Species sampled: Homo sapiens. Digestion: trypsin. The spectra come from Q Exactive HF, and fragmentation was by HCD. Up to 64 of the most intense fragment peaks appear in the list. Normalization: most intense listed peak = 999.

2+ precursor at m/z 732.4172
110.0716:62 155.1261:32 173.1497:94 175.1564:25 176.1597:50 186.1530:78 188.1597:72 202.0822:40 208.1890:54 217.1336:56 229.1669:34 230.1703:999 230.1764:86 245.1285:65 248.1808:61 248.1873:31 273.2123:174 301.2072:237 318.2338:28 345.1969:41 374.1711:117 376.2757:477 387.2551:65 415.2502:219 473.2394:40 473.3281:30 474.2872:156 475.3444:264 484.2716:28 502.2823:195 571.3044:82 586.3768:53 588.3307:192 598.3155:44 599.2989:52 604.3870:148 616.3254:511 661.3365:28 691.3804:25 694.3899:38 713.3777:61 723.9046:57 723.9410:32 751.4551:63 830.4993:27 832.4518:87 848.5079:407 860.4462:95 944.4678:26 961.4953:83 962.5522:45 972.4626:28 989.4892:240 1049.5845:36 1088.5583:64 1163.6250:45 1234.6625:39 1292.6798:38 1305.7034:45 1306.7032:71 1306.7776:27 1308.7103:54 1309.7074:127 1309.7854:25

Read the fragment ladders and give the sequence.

The precursor is at m/z 732.4172, its charge is 2+, and its neutral mass is 1462.820 Da.

The y ladder begins at 19.018 (water plus a proton) and is read from the C-terminus:
y1 376.2757: +357.2579 = K(+229.16)
y2 475.3444: +99.0687 = V
y3 604.3870: +129.0426 = E
y4 751.4551: +147.0681 = F
y5 848.5079: +97.0528 = P
y6 962.5522: +114.0443 = N
y7 1049.5845: +87.0323 = S
y8 1163.6250: +114.0405 = N
Mass difference, last y ion to MH+: 300.20 = A with the terminal +229.16

The b ladder begins at 1.007 (a proton) and is read from the N-terminus:
b1 301.2072: +300.1999 = A with the terminal +229.16
b2 415.2502: +114.0430 = N
b3 502.2823: +87.0321 = S
b4 616.3254: +114.0431 = N
b5 713.3777: +97.0523 = P
b6 860.4462: +147.0685 = F
b7 989.4892: +129.0430 = E
b8 1088.5583: +99.0691 = V
Spacing between the final b ion and MH+ minus water: 357.26 = K(+229.16)

The matching peptide is [TMT6plex]-ANSNPFEVK[TMT6plex]; 1462.819 Da is its calculated mass.

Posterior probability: 0.99
Ion assignments: {"y(1) +K[TMT6plex]": 376.2757, "y(2) +V": 475.3444, "y(3) +E": 604.3870, "y(4) +F": 751.4551, "y(5) +P": 848.5079, "y(6) +N": 962.5522, "y(7) +S": 1049.5845, "y(8) +N": 1163.6250, "b(1) +[TMT6plex]-A": 301.2072, "b(2) +N": 415.2502, "b(3) +S": 502.2823, "b(4) +N": 616.3254, "b(5) +P": 713.3777, "b(6) +F": 860.4462, "b(7) +E": 989.4892, "b(8) +V": 1088.5583, "y(3)-H2O": 586.3768, "y(5)-H2O": 830.4993, "b(3)-H2O": 484.2716, "b(4)-H2O": 598.3155, "b(4)-NH3": 599.2989, "b(7)-NH3": 972.4626, "a(1)": 273.2123, "a(2)": 387.2551, "a(3)": 474.2872, "a(4)": 588.3307, "a(6)": 832.4518, "a(7)": 961.4953, "precursor-NH3 2+": 723.9046, "internal NS": 202.0822, "internal PF-CO": 217.1336, "internal PF": 245.1285, "internal PFE": 374.1711, "internal PFEV": 473.2394, "tag ion": 230.1703}